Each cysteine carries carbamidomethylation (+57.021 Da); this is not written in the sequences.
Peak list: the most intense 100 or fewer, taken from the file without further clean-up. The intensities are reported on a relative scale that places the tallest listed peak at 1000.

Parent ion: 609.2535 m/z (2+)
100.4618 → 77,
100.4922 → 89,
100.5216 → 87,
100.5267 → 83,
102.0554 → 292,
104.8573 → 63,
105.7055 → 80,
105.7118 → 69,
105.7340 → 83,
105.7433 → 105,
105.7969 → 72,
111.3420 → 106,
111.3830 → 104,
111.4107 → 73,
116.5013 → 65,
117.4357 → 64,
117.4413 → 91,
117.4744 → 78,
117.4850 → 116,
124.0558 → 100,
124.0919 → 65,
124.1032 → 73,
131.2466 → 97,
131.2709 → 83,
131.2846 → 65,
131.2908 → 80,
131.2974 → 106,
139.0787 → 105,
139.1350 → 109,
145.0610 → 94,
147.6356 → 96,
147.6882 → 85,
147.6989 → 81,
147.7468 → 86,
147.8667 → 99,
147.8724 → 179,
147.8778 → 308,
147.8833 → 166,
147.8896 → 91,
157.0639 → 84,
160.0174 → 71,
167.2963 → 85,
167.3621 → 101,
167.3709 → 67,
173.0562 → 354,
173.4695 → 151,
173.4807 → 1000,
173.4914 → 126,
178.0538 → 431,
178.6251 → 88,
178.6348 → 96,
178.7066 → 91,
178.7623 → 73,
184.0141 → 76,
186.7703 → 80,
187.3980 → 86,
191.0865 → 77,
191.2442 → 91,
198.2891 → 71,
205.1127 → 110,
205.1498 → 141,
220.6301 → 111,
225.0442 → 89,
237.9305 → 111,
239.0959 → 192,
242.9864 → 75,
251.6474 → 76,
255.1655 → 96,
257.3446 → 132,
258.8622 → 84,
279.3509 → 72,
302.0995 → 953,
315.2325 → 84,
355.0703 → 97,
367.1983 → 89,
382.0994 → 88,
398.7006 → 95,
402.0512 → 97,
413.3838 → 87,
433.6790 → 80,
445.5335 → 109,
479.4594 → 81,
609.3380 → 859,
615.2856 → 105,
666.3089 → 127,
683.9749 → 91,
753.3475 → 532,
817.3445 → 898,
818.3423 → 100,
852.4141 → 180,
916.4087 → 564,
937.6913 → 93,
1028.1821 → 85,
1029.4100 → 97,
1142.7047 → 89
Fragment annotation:
102.06 → E immonium
145.06 → a2
173.06 → b2
302.10 → b3
367.20 → y3
615.29 → y5
666.31 → y6-CH4SO
753.35 → y7-CH4SO
817.34 → y7
818.34 → y7 iso1
852.41 → y8-CH4SO
916.41 → y8
Proposed peptide: DGEVSDTM[+15.9949]YGK
Reliability: almost certain
Elemental formula: C49H76N12O22S | Monoisotopic mass: 1216.4918 Da | Explained intensity: 30% | Bond coverage: 5 of 10 | Source protein: DNA-directed RNA polymerase subunit alpha (rpoA, Q72CF4) | Protein positions: 27-37 | Protein's organism: Nitratidesulfovibrio vulgaris

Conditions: The sample under study is from Nitratidesulfovibrio vulgaris str. Hildenborough. Digestion: trypsin. Instrument: Orbitrap Fusion (fragmentation by HCD).